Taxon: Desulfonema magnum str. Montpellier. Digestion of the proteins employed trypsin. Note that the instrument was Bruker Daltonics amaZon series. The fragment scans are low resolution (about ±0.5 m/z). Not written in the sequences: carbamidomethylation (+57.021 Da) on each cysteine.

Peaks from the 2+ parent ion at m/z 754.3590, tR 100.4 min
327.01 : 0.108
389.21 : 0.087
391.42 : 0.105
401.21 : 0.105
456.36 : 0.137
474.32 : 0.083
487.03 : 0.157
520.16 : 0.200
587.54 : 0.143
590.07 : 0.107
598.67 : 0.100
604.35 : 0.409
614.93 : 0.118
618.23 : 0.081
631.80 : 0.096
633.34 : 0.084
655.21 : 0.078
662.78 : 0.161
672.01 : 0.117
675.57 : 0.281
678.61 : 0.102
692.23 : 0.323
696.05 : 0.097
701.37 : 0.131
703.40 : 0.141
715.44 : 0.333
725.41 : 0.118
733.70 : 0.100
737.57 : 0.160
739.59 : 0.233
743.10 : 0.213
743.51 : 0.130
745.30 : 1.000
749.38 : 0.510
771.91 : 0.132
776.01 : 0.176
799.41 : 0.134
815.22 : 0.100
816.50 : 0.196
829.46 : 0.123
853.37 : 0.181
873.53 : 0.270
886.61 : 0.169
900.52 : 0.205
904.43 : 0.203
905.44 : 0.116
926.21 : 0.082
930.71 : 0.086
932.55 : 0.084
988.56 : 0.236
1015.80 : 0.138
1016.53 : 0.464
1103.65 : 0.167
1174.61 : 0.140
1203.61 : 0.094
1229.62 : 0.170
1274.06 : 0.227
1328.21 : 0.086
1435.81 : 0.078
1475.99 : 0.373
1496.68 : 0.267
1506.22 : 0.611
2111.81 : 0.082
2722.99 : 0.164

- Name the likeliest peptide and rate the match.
  YGLADGDLVNVESR, 99%

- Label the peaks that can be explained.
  [(745.30, "prec-H2O++"), (604.35, "y5"), (692.23, "b7"), (988.56, "y9"), (904.43, "b9"), (520.16, "b5"), (816.50, "y7"), (1229.62, "b12-NH3"), (886.61, "b9-H2O"), (1103.65, "y10"), (703.40, "y6"), (1174.61, "y11"), (799.41, "y7-NH3"), (905.44, "b9 13C"), (391.42, "y3")]

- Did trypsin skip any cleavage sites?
  Count: 0.

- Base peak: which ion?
  The ion prec-H2O++ accounts for m/z 745.30: the whole peptide after loss of water.

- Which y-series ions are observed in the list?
  y3, y5, y6, y7, y9, y10 and y11.